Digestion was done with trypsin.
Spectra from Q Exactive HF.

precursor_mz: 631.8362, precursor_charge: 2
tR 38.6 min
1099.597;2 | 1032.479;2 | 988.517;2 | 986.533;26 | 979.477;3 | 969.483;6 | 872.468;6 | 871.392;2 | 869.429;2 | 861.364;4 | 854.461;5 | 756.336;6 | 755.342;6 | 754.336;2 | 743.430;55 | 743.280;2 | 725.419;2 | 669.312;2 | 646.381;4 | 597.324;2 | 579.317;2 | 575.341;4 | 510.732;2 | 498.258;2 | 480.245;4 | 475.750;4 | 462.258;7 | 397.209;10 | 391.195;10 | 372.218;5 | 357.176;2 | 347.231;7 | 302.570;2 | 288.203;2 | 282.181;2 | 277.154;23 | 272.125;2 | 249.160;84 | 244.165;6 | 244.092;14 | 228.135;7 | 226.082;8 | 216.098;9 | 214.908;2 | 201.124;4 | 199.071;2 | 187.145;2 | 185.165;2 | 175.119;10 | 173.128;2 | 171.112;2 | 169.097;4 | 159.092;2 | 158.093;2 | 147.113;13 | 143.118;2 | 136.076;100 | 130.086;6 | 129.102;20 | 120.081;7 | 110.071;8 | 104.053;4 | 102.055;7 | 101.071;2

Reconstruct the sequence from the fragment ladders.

Precursor: m/z 631.8362; charge: 2+; neutral mass: 1261.658 Da.

From the C-terminus, the y series, with water plus one proton (19.018) as its origin:
y1 147.113: +128.095 = K
y3 347.231: +200.118 = a gap that may be L/I + S, or T + V (this step gives no order)
y4 462.258: +115.027 = D
y5 575.341: +113.083 = L/I
y6 646.381: +71.040 = A
y7 743.430: +97.049 = P
y8 872.468: +129.038 = E
y10 1099.597: +227.129 = a gap that may be A + R, or L/I + N, or Q + V (this step gives no order)
Remainder from the last y ion to MH+: 163.07 = Y

Start at 1.007 (a proton) and follow the b series from the N-terminus:
b2 277.154: +276.147 = a gap that may be L/I + Y (this step gives no order)
b3 391.195: +114.041 = N

b 277.154 plus y 1099.597 differs from the neutral mass plus two protons by 113.08 = L/I

From these steps alone: YLNEPALD(200.118 Da)K. L stands for leucine or isoleucine, which have the same mass.

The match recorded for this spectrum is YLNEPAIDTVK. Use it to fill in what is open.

The gap of 200.118 is TV, calculated 200.116.
Peptide mass: 1261.655 Da (calculated).

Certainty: very high, 99%
Fragment annotation:
Imm-E	102.055
y1-H2O	129.102
y1-NH3	130.086
Imm-Y	136.076
y1	147.113
PA internal	169.097
TV-CO internal	173.128
TV internal	201.124
NE-CO internal	216.098
NE-H2O internal	226.082
LN internal	228.135
NE internal	244.092
a2	249.160
b2	277.154
PAI internal	282.181
y3	347.231
LNE internal	357.176
y7²⁺	372.218
b3	391.195
PAID internal	397.209
y4	462.258
PAIDT internal	498.258
y5	575.341
PAIDTV internal	597.324
y6	646.381
y7-H2O	725.419
y7	743.430
y8-H2O	854.461
y8	872.468
y9-NH3	969.483
y9	986.533
y10	1099.597